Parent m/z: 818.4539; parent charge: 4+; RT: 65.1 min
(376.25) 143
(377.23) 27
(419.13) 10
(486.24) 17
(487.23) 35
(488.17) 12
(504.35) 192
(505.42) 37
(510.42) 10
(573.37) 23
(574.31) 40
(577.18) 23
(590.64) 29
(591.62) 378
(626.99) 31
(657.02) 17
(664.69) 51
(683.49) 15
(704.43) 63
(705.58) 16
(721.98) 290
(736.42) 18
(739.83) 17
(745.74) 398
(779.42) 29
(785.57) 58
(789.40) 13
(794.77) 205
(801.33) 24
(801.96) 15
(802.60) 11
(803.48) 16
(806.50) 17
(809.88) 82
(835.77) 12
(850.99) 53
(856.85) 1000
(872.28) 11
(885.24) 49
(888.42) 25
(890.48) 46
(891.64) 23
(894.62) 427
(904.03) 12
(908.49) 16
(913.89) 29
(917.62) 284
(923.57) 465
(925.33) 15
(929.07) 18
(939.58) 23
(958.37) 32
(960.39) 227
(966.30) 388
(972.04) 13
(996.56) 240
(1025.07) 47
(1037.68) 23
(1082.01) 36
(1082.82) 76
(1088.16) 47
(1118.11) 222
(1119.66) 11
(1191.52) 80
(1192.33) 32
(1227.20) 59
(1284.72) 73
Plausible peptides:
1) (tmt)-ALTAHLYSLLQTQHALGDAFADLSQK(tmt) 0.99
Chemical formula: C142[13C]8H238N36[15N]2O43; Monoisotopic mass: 3269.7814 Da; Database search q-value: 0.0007; From protein: Arfaptin-2 (ARFIP2, P53365); Location: 149-174; Taxon: Homo sapiens; Observed mass: 3269.786 Da
Identified fragments: 923.57 (b24^3); 894.62 (b23^3); 745.74 (b19^3); 966.30 (b25^3); 591.62 (y3); 721.98 (b18^3); 996.56 (b16^2); 1118.11 (b19^2); 794.77 (b20^3); 504.35 (y2); 376.25 (y1); 1191.52 (b20^2); 704.43 (y4); 890.48 (y6); 574.31 (y3-NH3); 505.42 (y2 M+1); 1082.01 (b18^2); 377.23 (y1 M+1); 891.64 (y6 M+1); 573.37 (y3-H2O); 939.58 (b15^2); 1037.68 (y7); 705.58 (y4 M+1)

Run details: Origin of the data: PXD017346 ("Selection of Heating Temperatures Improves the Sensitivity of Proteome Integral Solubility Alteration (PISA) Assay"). Species: Homo sapiens. Experimental condition: material: cell line lysate. Cleaved with trypsin. Instrument used: Orbitrap Fusion. Fragmentation used: CID. Fragment tolerance: 0.5 m/z.